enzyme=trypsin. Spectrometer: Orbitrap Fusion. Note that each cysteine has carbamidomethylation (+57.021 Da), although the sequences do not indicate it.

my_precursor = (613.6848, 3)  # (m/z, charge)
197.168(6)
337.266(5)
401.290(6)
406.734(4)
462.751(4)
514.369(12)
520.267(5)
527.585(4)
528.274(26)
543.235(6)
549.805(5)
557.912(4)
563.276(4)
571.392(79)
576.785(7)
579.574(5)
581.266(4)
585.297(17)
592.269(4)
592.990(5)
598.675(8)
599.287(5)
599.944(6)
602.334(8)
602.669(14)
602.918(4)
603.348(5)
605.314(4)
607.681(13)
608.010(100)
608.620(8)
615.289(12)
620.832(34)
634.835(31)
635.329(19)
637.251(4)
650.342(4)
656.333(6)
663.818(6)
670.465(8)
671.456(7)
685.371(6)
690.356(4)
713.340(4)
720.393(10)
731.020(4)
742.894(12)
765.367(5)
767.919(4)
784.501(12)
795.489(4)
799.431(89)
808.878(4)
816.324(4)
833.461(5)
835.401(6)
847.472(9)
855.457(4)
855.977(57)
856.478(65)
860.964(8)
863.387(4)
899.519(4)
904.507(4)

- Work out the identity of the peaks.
  y3 = 401.290, y4 = 514.369, y5 = 571.392, y6 = 670.465, y7 = 784.501, y8 = 899.519, y13^2 = 685.371, y14^2 = 742.894, y15^2 = 799.431, y16^2 = 855.977, b7^2 = 406.734, b10^2 = 528.274, b11^2 = 585.297, b12^2 = 634.835, y16-NH3^2 = 847.472, b3-H2O = 337.266, b11-NH3^2 = 576.785, b15-NH3^2 = 767.919, parent-H2O^3 = 607.681, parent-NH3^3 = 608.010, y16^2 isotope = 856.478

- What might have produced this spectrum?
  KILDRGEAGDNVGLLLR
Estimated confidence: 99%